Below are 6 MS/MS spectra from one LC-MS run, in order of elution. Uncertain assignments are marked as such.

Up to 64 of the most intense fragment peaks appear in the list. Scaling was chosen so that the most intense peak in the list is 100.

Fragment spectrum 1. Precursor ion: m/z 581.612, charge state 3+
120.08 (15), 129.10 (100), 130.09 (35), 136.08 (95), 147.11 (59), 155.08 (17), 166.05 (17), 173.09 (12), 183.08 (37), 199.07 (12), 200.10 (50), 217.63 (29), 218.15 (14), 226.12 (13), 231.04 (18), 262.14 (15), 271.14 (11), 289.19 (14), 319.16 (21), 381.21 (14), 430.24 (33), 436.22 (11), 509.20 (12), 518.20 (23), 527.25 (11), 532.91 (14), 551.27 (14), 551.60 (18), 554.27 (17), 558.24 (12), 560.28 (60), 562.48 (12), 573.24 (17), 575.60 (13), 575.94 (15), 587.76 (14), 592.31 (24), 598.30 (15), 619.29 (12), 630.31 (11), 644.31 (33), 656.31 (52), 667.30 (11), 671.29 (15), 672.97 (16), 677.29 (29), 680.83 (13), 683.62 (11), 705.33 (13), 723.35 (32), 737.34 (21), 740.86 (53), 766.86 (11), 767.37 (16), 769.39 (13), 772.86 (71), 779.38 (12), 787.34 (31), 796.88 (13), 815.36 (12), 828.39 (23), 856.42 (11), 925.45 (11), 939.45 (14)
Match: M[Oxidation]RRDGWPAMGIHGDK
Estimated probability: 98%
Annotation:
129.10 → y1-H2O+
560.28 → parent-CH4SO+++
147.11 → y1+
130.09 → y1-NH3+
644.31 → b11++
319.16 → y3+
262.14 → y2+
575.94 → parent-NH3+++
587.76 → b10++
575.60 → parent-H2O+++
558.24 → b4-NH3+
925.45 → y9+

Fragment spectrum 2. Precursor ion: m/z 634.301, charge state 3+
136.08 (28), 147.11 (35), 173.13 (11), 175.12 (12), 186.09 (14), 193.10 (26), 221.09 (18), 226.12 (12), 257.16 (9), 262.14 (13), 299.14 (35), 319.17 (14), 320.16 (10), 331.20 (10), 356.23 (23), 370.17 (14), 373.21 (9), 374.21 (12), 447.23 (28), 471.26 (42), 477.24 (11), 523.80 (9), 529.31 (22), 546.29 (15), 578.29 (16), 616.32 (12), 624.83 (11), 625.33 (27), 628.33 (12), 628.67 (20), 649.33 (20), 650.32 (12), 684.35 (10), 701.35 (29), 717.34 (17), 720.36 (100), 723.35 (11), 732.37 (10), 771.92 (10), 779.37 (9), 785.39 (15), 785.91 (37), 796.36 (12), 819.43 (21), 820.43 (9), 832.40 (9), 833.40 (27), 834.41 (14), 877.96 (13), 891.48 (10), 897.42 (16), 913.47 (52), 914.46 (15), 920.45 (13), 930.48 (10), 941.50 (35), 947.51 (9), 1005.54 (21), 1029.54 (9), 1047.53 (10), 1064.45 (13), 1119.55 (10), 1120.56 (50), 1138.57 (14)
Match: EKGYATDESTVSSVQGSR
Estimated probability: 90%
Annotation:
720.36 → y7+
136.08 → imm. Y
447.23 → y4+
819.43 → y8+
546.29 → y5+
319.17 → y3+
1064.45 → b10-H2O+
175.12 → y1+
650.32 → b6+
373.21 → int VSSV

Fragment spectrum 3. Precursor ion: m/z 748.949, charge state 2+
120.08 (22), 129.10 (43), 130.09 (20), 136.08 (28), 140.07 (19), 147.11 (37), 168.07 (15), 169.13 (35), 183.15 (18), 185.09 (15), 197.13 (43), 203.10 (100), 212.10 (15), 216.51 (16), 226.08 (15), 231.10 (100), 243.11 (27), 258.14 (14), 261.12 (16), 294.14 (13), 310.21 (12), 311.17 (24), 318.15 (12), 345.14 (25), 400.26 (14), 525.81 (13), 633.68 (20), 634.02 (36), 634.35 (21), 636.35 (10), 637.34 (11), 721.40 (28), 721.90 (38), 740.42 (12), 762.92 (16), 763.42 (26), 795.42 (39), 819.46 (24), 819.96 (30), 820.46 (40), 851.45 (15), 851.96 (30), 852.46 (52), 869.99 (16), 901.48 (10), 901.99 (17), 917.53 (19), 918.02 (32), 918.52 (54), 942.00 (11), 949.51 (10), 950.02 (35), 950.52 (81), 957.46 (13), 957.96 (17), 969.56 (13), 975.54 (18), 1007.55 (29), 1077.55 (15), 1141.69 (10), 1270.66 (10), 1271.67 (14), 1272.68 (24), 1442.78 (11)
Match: NQLAVLRVAGSLQK
Estimated probability: 60%
Annotation:
129.10 → y1-H2O+
147.11 → y1+
243.11 → b2+
130.09 → y1-NH3+
226.08 → b2-NH3+
258.14 → y2-NH3+
740.42 → parent-NH3++
1141.69 → y11+

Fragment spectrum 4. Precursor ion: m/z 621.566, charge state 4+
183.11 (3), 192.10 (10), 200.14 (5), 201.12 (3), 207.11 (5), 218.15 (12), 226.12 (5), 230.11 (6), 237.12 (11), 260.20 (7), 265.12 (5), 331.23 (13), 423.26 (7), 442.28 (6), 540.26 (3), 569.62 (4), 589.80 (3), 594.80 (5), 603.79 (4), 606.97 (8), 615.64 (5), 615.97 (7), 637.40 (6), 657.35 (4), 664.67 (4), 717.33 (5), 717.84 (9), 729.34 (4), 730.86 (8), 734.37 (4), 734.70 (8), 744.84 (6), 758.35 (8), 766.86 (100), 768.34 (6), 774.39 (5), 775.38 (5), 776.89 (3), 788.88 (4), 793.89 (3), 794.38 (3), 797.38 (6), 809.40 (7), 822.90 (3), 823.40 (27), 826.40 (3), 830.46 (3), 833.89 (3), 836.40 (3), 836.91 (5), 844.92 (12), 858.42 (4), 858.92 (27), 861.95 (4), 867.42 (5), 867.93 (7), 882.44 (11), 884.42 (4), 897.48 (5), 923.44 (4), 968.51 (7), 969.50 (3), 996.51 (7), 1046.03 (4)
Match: YTQVGPDHNRSFIAEMTIYIK
Estimated probability: 90%
Annotation:
237.12 → a2+
260.20 → y2+
996.51 → y17++
423.26 → y3+
968.51 → y8+
637.40 → y5+
897.48 → y7+
265.12 → b2+
861.95 → y14++
858.42 → b15++
664.67 → y17+++
1046.03 → y18++
793.89 → b14++

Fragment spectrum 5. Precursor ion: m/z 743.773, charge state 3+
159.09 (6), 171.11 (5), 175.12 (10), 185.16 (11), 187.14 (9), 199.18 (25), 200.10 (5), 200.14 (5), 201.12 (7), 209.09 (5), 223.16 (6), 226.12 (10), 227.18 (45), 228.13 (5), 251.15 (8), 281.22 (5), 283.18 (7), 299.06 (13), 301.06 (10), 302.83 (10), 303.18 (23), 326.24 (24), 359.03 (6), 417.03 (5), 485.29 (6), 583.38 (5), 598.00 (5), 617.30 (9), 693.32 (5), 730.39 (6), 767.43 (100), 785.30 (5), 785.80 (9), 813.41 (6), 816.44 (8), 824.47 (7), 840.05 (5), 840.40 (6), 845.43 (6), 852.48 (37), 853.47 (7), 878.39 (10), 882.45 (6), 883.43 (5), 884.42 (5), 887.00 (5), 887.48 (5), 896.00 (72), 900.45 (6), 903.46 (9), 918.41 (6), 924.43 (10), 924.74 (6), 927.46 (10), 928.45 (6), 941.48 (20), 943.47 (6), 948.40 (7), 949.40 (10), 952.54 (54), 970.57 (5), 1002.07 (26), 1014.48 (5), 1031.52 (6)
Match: LLVISGIPTHLDEAVVRGAIR
Estimated probability: 90%
Annotation:
767.43 → y14++
896.00 → y17++
952.54 → y18++
227.18 → b2+
852.48 → y16++
1002.07 → y19++
199.18 → a2+
326.24 → b3+
175.12 → y1+
251.15 → int HL
201.12 → int IS
223.16 → int HL-CO
970.57 → y9+
583.38 → b6+
171.11 → int GI
693.32 → int PTHLDE
887.48 → y17-NH3++
887.00 → y17-H2O++

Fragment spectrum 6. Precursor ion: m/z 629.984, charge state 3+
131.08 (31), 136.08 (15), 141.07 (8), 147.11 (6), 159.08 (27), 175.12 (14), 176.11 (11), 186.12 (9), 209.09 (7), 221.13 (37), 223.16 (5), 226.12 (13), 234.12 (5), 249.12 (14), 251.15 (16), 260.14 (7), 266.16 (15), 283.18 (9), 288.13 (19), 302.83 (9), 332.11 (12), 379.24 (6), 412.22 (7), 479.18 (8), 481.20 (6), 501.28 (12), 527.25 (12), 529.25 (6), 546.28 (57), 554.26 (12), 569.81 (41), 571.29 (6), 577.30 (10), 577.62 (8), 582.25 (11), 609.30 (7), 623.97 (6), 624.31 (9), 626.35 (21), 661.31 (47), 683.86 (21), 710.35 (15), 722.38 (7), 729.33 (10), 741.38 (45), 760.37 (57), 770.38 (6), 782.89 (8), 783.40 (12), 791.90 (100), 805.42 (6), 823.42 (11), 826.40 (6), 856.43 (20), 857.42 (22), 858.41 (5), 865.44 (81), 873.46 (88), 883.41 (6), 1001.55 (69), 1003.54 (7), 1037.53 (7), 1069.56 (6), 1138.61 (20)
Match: GTFTDDLHKLVDNWAR
Estimated probability: 99%
Annotation:
791.90 → y13++
873.46 → y7+
865.44 → y14++
1001.55 → y8+
546.28 → y4+
760.37 → y6+
661.31 → y5+
741.38 → y12++
569.81 → y9++
221.13 → int TF-CO
131.08 → a2+
159.08 → b2+
626.35 → y10++
683.86 → y11++
1138.61 → y9+
856.43 → y7-NH3+
288.13 → b3-H2O+
251.15 → int LH
266.16 → int HK
175.12 → y1+
249.12 → int TF
783.40 → y13-NH3++
501.28 → y8++
332.11 → int TDD
577.30 → y14+++
624.31 → parent-NH3+++
782.89 → y13-H2O++
479.18 → int FTDD
141.07 → b2-H2O+
379.24 → int LHK
623.97 → parent-H2O+++
481.20 → int DDLH
529.25 → y4-NH3+
223.16 → int LH-CO

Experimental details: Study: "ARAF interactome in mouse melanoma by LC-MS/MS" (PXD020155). The sample is from Mus musculus. Peptides were produced with trypsin as the protease. The peptide ions were fragmented by HCD; the mass spectrometer was Q Exactive HF-X.